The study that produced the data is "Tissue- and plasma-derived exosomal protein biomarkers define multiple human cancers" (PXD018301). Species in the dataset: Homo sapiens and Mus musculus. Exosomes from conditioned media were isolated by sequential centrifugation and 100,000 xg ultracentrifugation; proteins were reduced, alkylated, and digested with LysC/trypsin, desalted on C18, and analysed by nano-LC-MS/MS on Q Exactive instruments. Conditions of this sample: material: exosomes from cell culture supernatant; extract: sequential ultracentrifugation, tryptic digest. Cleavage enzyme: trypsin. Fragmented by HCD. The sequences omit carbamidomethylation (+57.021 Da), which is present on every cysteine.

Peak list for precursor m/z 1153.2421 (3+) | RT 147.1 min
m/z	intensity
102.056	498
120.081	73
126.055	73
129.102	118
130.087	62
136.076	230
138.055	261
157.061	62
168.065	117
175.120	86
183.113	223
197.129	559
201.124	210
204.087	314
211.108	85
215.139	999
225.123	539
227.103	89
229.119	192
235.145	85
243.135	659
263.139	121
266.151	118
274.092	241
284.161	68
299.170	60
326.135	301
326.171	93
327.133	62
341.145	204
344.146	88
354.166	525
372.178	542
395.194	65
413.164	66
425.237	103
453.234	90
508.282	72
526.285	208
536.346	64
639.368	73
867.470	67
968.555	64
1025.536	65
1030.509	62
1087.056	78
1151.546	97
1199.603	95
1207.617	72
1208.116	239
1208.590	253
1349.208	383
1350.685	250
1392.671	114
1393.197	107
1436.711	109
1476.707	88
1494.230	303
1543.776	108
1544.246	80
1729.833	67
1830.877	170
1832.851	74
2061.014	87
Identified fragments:
ion	m/z
a1	102.056
imm. F	120.081
y1-H2O	129.102
y1-NH3	130.087
imm. Y	136.076
internal EV-CO	201.124
internal EV-H2O	211.108
a2	215.139
b2-H2O	225.123
internal EV	229.119
b2	243.135
internal PSV-H2O	266.151
internal PSV	284.161
internal EVD-H2O	326.135
internal EVD	344.146
b3-H2O	354.166
b3	372.178
b4-H2O	453.234
internal PSVLE	526.285
y4	536.346
internal PSVLEI	639.368
y8	1025.536
y18²⁺	1030.509
y19²⁺	1087.056
y20²⁺	1151.546
y21-NH3²⁺	1199.603
y21²⁺	1208.116
y25²⁺	1393.197
y26²⁺	1436.711
y27²⁺	1494.230
y28²⁺	1543.776
Likeliest peptide: EIEVDSSPSVLEILDTAGTEQ[Deamidated]FASMRDLYIK 75%